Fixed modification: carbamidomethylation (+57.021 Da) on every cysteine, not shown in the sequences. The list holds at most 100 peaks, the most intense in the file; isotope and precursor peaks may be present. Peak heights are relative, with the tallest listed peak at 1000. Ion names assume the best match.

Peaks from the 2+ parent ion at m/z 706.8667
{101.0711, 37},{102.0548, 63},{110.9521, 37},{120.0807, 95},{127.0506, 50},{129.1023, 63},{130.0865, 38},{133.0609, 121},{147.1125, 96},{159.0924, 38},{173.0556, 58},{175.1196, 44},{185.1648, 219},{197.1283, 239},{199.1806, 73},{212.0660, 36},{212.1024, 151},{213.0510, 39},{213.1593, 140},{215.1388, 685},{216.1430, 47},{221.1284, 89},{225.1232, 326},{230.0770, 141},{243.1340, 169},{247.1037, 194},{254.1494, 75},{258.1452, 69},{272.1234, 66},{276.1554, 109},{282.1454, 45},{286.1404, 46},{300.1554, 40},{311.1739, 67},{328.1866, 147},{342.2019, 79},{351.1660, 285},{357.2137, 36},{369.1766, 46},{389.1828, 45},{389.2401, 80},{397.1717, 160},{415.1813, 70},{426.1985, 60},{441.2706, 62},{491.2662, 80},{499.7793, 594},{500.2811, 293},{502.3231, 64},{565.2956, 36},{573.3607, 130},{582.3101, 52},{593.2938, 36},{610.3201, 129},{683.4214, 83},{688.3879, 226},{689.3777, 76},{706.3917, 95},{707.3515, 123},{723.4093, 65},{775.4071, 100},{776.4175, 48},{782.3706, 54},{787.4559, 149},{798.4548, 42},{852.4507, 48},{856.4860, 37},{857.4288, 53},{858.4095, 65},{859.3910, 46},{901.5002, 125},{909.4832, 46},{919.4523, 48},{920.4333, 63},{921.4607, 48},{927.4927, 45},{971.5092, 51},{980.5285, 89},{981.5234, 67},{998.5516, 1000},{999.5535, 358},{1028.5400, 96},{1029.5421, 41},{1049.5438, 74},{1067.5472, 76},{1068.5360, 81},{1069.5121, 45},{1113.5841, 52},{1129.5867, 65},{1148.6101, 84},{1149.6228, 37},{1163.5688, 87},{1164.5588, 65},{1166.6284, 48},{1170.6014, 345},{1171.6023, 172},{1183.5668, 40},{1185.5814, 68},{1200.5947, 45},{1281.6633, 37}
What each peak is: 147.1125 = y(1) +K; 276.1554 = y(2) +E; 389.2401 = y(3) +I; 502.3231 = y(4) +L; 573.3607 = y(5) +A; 688.3879 = y(6) +D; 787.4559 = y(7) +V; 901.5002 = y(8) +N; 998.5516 = y(9) +P; 499.7793 = y(9)^2+; 1113.5841 = y(10) +D; 1170.6014 = y(11) +G; 243.1340 = b(2) +EL; 300.1554 = b(3) +G; 415.1813 = b(4) +D; 129.1023 = y(1)-H2O; 130.0865 = y(1)-NH3; 258.1452 = y(2)-H2O; 491.2662 = y(9)-NH3^2+; 225.1232 = b(2)-H2O; 282.1454 = b(3)-H2O; 397.1717 = b(4)-H2O; 102.0548 = a(1); 215.1388 = a(2); 173.0556 = internal-GD; 212.1024 = internal-PN; 286.1404 = internal-LGD; 311.1739 = internal-PNV; 426.1985 = internal-DPNV; 610.3201 = internal-PNVDAL; 216.1430 = a(2) isotope; 500.2811 = y(9)^2+ isotope; 999.5535 = y(9) isotope; 1171.6023 = y(11) isotope
First choice: ELGDPNVDALIEK (very high)
Formula: C61H101N15O23
Theoretical neutral mass: 1411.7195 Da
Order taken from the database: E1-L2
Another precursor seems to contribute: VLDLIAHM[+15.9949]ASVNN (2+, m/z 706.87): 133.0609 = y(1); 213.1593 = b(2); 247.1037 = y(2); 328.1866 = b(3); 441.2706 = b(4); 909.4832 = b(8); 980.5285 = b(9); 1166.6284 = b(11)

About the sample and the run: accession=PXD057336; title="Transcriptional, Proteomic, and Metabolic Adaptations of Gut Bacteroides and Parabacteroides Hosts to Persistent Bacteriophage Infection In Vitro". The protease here was trypsin. Instrument = Orbitrap Exploris 480; fragmentation = HCD.